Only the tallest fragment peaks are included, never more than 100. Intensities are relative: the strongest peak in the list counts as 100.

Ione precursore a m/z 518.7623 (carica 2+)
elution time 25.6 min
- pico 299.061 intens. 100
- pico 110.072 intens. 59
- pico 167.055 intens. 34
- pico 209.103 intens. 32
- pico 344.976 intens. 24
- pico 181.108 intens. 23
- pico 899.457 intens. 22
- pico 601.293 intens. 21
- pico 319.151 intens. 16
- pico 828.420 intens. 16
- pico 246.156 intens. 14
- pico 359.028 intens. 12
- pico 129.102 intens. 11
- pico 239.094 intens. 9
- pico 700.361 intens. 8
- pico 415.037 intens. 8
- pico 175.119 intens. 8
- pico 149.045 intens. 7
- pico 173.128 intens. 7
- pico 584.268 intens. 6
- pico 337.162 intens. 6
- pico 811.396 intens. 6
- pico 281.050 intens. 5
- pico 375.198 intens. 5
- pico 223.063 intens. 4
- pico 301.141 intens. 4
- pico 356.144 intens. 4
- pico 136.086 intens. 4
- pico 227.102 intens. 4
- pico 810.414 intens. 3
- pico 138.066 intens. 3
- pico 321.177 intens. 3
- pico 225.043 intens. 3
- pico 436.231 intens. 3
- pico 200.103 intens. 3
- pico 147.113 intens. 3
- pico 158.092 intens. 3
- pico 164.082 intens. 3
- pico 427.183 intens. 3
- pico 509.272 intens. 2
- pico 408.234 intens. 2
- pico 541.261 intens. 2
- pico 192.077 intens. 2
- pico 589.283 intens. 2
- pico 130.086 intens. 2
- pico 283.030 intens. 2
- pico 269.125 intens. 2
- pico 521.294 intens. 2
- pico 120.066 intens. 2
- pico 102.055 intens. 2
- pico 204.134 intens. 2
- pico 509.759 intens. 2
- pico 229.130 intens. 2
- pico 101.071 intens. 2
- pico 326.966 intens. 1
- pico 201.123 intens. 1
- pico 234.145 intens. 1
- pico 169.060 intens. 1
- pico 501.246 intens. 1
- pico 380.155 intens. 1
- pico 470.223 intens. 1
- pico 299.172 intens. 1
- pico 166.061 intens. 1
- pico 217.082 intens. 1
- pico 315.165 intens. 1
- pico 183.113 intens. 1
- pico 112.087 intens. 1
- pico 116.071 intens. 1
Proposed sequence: HAQVPEEAR (prob. 0.99)
Modified residues: none | Monoisotopic mass: 1035.5098 Da | Precursor error: +0.3 ppm | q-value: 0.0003 | Protein: Chaperone protein ClpC1, chloroplastic (CLPC1, Q9FI56) | Measured neutral mass: 1035.510 Da
What each peak is: 110.072 H immonium | 209.103 b2 | 181.108 a2 | 899.457 y8 | 601.293 y5 | 319.151 b3-H2O | 828.420 y7 | 246.156 y2 | 700.361 y6 | 175.119 y1 | 584.268 y5-NH3 | 337.162 b3 | 811.396 y7-NH3 | 375.198 y3 | 356.144 int(PEE) | 227.102 int(PE) | 810.414 y7-H2O | 436.231 b4 | 200.103 int(AQ) | 158.092 y1-NH3 | 427.183 int(PEEA) | 408.234 a4 | 102.055 E immonium | 509.759 prec-H2O²⁺ | 229.130 y2-NH3 | 101.071 Q immonium | 299.172 int(AQV) | 112.087 R-NH3 immonium

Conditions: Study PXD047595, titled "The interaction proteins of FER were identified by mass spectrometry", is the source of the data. Origin (species): Arabidopsis thaliana. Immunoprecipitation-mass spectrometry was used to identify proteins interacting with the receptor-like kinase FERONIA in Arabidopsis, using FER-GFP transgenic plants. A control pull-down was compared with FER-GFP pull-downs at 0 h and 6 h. Sample details: genotype: FER-GFP transgenic; treatment: FER-GFP pull-down. Enzymatic digestion was performed using trypsin. For these measurements the instrument was Q Exactive Plus and fragmentation was done by HCD.